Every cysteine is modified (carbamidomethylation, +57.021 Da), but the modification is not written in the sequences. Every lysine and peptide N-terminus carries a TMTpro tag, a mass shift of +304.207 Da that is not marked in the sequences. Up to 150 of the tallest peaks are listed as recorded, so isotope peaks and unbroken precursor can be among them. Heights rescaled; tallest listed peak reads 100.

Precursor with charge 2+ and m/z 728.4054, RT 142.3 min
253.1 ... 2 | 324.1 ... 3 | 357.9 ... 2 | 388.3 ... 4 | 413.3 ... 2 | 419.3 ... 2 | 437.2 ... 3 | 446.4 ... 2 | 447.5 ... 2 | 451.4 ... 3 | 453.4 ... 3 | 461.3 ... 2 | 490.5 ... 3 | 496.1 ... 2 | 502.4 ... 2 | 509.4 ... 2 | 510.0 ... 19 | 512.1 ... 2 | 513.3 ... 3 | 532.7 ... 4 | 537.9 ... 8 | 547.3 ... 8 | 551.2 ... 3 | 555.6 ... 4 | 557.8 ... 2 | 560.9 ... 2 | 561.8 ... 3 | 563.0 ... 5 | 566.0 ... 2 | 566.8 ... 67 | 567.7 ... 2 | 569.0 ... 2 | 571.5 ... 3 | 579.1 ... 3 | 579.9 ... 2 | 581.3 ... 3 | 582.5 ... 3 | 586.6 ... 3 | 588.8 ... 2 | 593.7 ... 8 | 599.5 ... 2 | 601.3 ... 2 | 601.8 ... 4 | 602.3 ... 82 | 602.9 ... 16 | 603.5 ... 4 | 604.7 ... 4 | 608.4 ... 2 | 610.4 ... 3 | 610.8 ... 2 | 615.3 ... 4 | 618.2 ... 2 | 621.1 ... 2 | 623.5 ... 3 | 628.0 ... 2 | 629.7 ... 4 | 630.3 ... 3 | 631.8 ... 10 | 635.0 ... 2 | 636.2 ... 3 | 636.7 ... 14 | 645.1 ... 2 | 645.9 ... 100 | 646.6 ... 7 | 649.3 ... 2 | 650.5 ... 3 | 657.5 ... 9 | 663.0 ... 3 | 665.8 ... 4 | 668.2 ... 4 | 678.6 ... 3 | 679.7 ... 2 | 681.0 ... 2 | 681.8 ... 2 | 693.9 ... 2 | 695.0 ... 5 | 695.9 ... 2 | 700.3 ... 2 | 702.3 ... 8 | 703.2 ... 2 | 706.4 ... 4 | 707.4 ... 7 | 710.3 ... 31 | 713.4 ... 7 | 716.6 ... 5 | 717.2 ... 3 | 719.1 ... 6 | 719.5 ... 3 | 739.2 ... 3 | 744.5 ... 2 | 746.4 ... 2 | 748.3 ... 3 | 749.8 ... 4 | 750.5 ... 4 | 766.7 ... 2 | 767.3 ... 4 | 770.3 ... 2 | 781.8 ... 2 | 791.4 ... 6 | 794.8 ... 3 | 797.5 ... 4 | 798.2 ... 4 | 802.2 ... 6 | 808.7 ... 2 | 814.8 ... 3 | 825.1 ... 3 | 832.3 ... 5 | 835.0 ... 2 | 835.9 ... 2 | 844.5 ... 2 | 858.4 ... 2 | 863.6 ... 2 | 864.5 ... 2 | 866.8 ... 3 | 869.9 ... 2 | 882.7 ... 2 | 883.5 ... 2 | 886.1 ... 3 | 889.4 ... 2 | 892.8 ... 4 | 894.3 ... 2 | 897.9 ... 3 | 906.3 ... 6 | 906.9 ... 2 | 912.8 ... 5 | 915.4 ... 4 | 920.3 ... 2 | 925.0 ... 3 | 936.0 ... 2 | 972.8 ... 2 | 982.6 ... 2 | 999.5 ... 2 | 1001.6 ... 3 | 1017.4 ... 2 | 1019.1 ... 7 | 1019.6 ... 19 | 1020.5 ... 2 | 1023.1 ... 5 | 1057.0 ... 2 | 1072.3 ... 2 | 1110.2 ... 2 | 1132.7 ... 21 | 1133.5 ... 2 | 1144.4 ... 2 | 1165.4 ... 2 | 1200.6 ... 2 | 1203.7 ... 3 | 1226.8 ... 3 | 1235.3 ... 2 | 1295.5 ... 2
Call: QTSVADLLASF
Conf.: probable
Runners-up: none
Modifications: only the fixed ones
Formula: C59[13C]7H107N13[15N]2O21
Monoisotopic mass: 1454.7941 Da
Error: +1.4 ppm
Backbone bonds with an ion: 4 of 10
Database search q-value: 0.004
Species: Mus musculus
Measured neutral mass: 1454.796 Da
Specificity: one end was not made by the enzyme
Residues the ladder does not order: Q1-A5, D6-L7, S10-F11
Fragment ions: y3 = 324.1 | y4 = 437.2 | b4-H2O = 702.3 | b5 = 791.4 | b6-NH3 = 889.4 | b7-H2O = 1001.6 | b7 = 1019.6 | b7 iso1 = 1020.5 | b8 = 1132.7 | b8 iso1 = 1133.5 | b9 = 1203.7

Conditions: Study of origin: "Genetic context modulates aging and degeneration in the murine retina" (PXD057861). Organism of origin: Mus musculus. Proteomics part of a multi-omics study of retinal aging across nine genetically diverse mouse strains (C57BL/6J, 129S1/SvImJ, NZO/HlLtJ, WSB/EiJ, CAST/EiJ, PWK/PhJ, NOD/ShiLtJ, A/J, BALB/cJ) at 4, 12 and 18+ months in both sexes. Retinal samples were randomized into TMTpro 16-plex multiplexes with a pooled carrier channel, so each run mixes strains and ages. The sample: material: retina; mixed conditions: nine mouse strains at 4, 12 and 18 months, both sexes, plus pooled carrier channel. Protease used: trypsin. Which instrument and fragmentation? Orbitrap Eclipse and CID. Fragment masses are of low resolution, good to about 0.5 m/z.